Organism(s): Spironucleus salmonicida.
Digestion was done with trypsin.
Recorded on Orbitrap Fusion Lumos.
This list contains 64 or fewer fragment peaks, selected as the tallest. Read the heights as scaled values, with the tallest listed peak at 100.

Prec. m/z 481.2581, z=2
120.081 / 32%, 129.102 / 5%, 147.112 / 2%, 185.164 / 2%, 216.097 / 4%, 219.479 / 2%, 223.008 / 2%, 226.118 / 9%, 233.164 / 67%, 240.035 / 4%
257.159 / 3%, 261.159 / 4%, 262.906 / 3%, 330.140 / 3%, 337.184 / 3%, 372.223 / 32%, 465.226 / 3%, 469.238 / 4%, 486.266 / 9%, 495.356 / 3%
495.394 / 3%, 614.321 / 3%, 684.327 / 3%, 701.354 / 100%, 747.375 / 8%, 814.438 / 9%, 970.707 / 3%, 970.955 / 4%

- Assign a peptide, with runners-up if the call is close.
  {"FISQNPQK": "99%"}

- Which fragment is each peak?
  147.11 y_1, 372.22 y_3, 486.27 y_4, 614.32 y_5, 701.35 y_6, 814.44 y_7, 261.16 b_2, 129.10 y_1-H2O, 257.16 y_2-H2O, 469.24 y_4-NH3, 684.33 y_6-NH3, 233.16 a_2, 216.10 internal SQ, 226.12 internal PQ, 330.14 internal SQN, 120.08 imm. F

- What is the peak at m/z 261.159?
  m/z 261.159 is identified as b_2, representing the first 2 residues (FI), charge 1+.